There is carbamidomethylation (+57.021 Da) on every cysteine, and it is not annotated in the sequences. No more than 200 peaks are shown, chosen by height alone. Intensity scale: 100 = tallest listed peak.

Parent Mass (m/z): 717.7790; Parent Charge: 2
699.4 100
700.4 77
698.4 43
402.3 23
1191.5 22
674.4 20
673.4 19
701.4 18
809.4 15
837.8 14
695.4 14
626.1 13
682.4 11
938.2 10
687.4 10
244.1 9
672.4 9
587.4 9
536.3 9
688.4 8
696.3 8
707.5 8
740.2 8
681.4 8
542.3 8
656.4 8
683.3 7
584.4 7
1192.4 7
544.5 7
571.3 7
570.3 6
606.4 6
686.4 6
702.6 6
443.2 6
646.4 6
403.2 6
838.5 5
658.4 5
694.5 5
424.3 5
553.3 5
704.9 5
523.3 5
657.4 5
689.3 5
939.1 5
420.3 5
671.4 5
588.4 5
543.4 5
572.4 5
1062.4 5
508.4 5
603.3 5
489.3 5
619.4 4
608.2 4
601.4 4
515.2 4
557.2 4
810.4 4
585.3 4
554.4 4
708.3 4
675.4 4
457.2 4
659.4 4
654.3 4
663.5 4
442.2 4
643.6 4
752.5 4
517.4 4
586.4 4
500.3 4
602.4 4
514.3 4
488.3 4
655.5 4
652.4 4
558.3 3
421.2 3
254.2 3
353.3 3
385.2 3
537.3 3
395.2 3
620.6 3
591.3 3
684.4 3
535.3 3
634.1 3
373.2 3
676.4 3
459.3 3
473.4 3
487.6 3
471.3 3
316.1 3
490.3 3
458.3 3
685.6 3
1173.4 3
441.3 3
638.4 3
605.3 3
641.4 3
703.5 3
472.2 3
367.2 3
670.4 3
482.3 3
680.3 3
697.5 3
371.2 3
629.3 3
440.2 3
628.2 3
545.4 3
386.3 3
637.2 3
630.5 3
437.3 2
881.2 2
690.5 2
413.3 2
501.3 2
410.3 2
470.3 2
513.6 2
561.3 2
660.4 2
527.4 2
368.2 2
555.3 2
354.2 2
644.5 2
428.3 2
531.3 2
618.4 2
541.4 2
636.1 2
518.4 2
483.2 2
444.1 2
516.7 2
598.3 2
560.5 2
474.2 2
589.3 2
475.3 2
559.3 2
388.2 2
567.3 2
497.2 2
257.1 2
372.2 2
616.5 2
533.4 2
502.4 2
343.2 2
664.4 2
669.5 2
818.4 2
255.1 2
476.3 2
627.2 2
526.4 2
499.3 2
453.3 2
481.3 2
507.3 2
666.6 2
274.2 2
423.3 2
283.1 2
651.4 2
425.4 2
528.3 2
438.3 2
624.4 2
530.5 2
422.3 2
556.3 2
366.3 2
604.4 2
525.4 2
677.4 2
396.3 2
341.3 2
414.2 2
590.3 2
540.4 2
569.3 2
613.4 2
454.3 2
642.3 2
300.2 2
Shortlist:
1. DM(+15.99)M(+15.99)SEGGPPGAEPQ (confidence 0.90)
PTMs: oxidation on M2 and oxidation on M3; Mass error: -0.3 ppm; Bond coverage: 6 of 13; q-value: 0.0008; Protein: Integrin alpha-M (ITGAM, P11215); Residues: 1139-1152; Neutral mass: 1433.543 Da
Fragment annotation: y2 at 244.1 | y3 at 373.2 | b4 at 497.2 | y6 at 598.3 | b5-H2O at 608.2 | b5 at 626.1 | b5 iso1 at 627.2 | y7 at 695.4 | y7 iso1 at 696.3 | y9 at 809.4 | y9 iso1 at 810.4 | b11 at 1062.4 | b12-H2O at 1173.4 | b12 at 1191.5 | b12 iso1 at 1192.4

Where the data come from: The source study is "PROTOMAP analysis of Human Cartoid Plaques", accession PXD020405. The specimen is from Homo sapiens. Sample conditions: material: carotid atherosclerotic plaque tissue; clinical group: carotid atherosclerosis; method: SDS-PAGE in-gel tryptic digest, label-free LC-MS/MS; fraction: gel band 3. The enzyme used for digestion was trypsin. The experiment used CID for fragmentation. Low-resolution MS/MS; allow 0.5 m/z on fragment masses.